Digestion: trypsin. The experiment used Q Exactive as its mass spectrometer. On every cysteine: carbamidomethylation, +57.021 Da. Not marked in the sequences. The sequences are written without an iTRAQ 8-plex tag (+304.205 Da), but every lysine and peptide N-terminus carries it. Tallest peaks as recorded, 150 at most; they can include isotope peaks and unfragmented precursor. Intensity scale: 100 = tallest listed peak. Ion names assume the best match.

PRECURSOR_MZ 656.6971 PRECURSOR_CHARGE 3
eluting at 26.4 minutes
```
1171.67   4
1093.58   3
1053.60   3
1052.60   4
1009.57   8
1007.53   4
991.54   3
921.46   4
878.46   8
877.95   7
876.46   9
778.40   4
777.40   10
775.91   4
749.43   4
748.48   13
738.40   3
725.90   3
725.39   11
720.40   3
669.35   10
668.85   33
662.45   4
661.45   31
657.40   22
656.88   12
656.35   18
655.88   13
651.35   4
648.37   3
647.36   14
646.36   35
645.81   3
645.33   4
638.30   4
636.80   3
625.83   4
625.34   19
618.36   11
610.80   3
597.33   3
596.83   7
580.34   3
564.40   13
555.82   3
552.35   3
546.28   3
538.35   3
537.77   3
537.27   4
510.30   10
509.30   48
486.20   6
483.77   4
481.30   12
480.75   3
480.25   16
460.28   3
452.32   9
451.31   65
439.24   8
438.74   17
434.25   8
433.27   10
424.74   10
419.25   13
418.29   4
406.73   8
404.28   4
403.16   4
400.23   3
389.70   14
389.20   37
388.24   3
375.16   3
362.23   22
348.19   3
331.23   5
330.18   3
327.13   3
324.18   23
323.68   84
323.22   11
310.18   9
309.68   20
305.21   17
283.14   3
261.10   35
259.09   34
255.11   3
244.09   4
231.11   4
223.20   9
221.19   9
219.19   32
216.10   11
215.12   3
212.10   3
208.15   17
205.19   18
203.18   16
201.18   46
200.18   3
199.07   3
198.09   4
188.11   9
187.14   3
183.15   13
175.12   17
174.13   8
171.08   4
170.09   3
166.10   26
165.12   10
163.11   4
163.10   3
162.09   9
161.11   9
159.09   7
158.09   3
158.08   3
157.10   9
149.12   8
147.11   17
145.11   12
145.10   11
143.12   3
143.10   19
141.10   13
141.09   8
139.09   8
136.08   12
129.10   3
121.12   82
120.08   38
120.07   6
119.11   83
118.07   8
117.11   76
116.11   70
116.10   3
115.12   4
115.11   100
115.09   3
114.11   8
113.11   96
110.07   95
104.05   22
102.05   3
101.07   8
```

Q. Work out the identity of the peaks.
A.
451.31,y1 +K
564.40,y2 +L
661.45,y3 +P
331.23,y3^2
748.48,y4 +S
362.23,b1 +G
509.30,b2 +F
646.36,b3 +H
323.68,b3^2
777.40,b4 +M
389.20,b4^2
876.46,b5 +V
438.74,b5^2
546.28,b7^2 +TN
610.80,b8^2 +E
480.25,b6-H2O^2
537.27,b7-H2O^2
645.81,b9-NH3^2
481.30,a2
618.36,a3
198.09,internal-TN-H2O
216.10,internal-TN
231.11,internal-MV
244.09,internal-NE
102.05,imm E
104.05,imm M
110.07,imm H
305.21,intact tag
113.11,tag reporter
114.11,tag reporter
115.11,tag reporter
115.12,tag reporter
116.10,tag reporter
116.11,tag reporter
117.11,tag reporter
119.11,tag reporter
121.12,tag reporter
324.18,b3^2 isotope
389.70,b4^2 isotope
439.24,b5^2 isotope
452.32,y1 isotope
480.75,b6-H2O^2 isotope
510.30,b2 isotope
537.77,b7-H2O^2 isotope
647.36,b3 isotope
648.37,b3 2nd isotope
778.40,b4 isotope

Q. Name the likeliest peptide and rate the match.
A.
  GFHMVTNESPLK - secure

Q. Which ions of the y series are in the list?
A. y1, y2, y3 and y4.

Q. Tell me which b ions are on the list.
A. b1, b2, b3, b4, b5, b7 and b8.

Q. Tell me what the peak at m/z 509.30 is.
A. m/z 509.30 is due to b2, that is, the first 2 residues (GF), charge 1+.